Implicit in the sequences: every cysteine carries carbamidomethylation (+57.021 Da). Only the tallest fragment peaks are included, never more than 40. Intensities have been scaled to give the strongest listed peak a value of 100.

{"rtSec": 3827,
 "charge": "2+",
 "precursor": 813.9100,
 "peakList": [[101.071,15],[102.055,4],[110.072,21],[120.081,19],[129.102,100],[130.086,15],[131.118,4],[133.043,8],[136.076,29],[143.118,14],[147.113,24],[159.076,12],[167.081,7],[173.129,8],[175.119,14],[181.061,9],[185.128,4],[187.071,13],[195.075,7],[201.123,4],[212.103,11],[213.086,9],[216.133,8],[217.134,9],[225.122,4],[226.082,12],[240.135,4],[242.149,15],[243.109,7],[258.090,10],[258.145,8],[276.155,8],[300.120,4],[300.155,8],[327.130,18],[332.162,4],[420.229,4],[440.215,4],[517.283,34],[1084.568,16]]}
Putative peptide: DAIQNPNDIQLQEK isolated at M+1 (prob. 0.90)
PTMs: none; Elemental formula: C68H112N20O26; Monoisotopic mass: 1624.8057 Da; Intensity explained: 42%; Bond coverage: 5 of 13; Taxon: Homo sapiens; Measured neutral mass: 1625.805 Da (M+1 peak); Order not fixed by the main ion series: D1-A2, Q4-N5, P6-Q12
Assigned peaks:
ion	m/z
y_1-H2O	129.102
y_1	147.113
y_9	1084.568
Q immonium	101.071
y_1-NH3	130.086
b_2	187.071
a_2	159.076
y_2-H2O	258.145
b_3	300.155
y_2	276.155
E immonium	102.055

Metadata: In terms of species, the sample is from Homo sapiens. Recorded for this sample: strain: HUVEC (primary human umbilical vein endothelial cells); material: endothelial cells; extract: cytoplasmic protein fraction; treatment: untreated control; method: Q Exactive, data-dependent acquisition, label-free. Cleaved with trypsin. Fragmentation by HCD.